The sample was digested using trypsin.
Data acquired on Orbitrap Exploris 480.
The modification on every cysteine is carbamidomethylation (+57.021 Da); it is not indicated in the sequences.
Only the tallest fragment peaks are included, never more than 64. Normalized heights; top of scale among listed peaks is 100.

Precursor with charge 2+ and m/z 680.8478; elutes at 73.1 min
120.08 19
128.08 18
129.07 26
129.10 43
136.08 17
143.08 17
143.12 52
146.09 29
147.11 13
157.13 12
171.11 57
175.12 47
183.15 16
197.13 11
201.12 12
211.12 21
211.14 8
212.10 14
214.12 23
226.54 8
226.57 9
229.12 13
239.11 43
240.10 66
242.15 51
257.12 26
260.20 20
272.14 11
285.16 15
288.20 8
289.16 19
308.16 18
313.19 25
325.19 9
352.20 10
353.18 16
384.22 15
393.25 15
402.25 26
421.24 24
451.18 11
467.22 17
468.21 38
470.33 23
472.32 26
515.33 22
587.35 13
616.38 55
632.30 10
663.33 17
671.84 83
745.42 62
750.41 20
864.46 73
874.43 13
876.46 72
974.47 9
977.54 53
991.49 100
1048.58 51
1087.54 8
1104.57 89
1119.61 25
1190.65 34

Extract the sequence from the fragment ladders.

The precursor sits at m/z 680.8478 with charge 2+, so the neutral mass is 1359.681 Da.

y ions read from the C-terminal end; the starting point is water plus a proton (19.018):
y1 175.12: +156.10 = R
y2 289.16: +114.04 = N
y3 402.25: +113.09 = L/I
y4 515.33: +113.08 = L/I
y5 616.38: +101.05 = T
y6 745.42: +129.04 = E
y7 876.46: +131.04 = M
y8 991.49: +115.03 = D
y9 1104.57: +113.08 = L/I
Last y ion to MH+: 256.12 = a gap consistent with Q + Q

These steps get as far as <256.12>LDMETLLNR, leaving the gaps open. I and L are not distinguished.

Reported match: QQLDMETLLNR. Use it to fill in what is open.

256.12: QQ, 256.117 by calculation
Calculated mass 1359.682 Da; observed 1359.681 Da.

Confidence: high, 99%
Assignments: 991.49 y8, 1104.57 y9, 671.84 precursor-H2O^2, 876.46 y7, 240.10 b2-NH3, 745.42 y6, 616.38 y5, 242.15 internal QL, 175.12 y1, 239.11 b2-H2O, 468.21 b4-NH3, 402.25 y3, 257.12 b2, 515.33 y4, 289.16 y2, 467.22 b4-H2O, 353.18 b3-NH3, 229.12 internal LD, 201.12 internal LD-CO, 272.14 y2-NH3, 352.20 b3-H2O, 974.47 y8-NH3, 1087.54 y9-NH3